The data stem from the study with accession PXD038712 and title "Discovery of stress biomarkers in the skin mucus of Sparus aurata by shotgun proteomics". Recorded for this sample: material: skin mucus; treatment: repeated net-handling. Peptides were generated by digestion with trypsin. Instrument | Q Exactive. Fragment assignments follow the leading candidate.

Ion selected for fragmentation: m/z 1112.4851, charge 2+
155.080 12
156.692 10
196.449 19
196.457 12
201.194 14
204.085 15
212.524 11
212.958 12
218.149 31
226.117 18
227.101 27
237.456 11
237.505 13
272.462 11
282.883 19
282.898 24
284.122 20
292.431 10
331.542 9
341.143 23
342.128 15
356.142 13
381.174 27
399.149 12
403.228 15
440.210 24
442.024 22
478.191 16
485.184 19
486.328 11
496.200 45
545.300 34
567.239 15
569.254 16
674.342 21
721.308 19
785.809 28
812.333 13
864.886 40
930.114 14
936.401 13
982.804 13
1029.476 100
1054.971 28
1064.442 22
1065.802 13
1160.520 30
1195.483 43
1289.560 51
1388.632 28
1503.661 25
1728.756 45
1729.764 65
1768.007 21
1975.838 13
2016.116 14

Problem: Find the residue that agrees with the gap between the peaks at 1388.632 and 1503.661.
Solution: A residue mass of 115.027, that of aspartate (D), matches the observed gap of 115.029.

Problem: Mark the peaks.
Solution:
- 218.149: y2 +AK
- 403.228: y4 +NA
- 545.300: y6 +AA
- 674.342: y7 +E
- 1029.476: y10 +PEE
- 1160.520: y11 +M
- 1289.560: y12 +E
- 1388.632: y13 +V
- 1503.661: y14 +D
- 1728.756: y16 +PQ
- 864.886: y16++
- 1054.971: y20++
- 496.200: b5
- 721.308: b7 +PQ
- 1064.442: b10 +DVE
- 1195.483: b11 +M
- 478.191: b5-H2O
- 155.080: internal PG
- 226.117: internal PQ
- 227.101: internal PE
- 284.122: internal GPE
- 341.143: internal PQD
- 356.142: internal PEE
- 381.174: internal PGPE
- 440.210: internal PQDV
- 485.184: internal PEEE
- 567.239: internal PEPQD
- 569.254: internal PQDVE
- 1729.764: y16 isotope

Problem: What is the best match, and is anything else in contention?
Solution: DPGPEPQDVEMPEEEAANAAK
Posterior probability: 0.99
Alternatives: none in contention

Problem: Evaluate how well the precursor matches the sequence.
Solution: Theory gives m/z 1112.4892; the error is then -3.6 ppm.